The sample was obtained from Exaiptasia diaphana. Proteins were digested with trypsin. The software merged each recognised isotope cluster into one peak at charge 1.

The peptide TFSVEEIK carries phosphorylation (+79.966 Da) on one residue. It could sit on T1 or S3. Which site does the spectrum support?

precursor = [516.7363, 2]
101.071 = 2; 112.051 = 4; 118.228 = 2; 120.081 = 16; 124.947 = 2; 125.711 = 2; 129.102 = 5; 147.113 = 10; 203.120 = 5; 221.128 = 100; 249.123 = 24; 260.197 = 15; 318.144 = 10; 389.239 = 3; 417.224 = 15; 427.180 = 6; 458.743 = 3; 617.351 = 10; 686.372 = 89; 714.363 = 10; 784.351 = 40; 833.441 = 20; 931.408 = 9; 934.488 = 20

The ions b2 at 249.123, y6 at 784.351 and y7 at 931.408 fit S3 and not T1. The position is S3, as in TFS[+79.9663]VEEIK.

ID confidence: firm
Ions assigned: Imm-F = 120.081; y1-H2O = 129.102; y1 = 147.113; a2 = 221.128; b2 = 249.123; y2 = 260.197; b3-H3PO4 = 318.144; y3 = 389.239; y7-H3PO4++ = 417.224; y5 = 617.351; y6-H3PO4 = 686.372; y6 = 784.351; y7-H3PO4 = 833.441; y7 = 931.408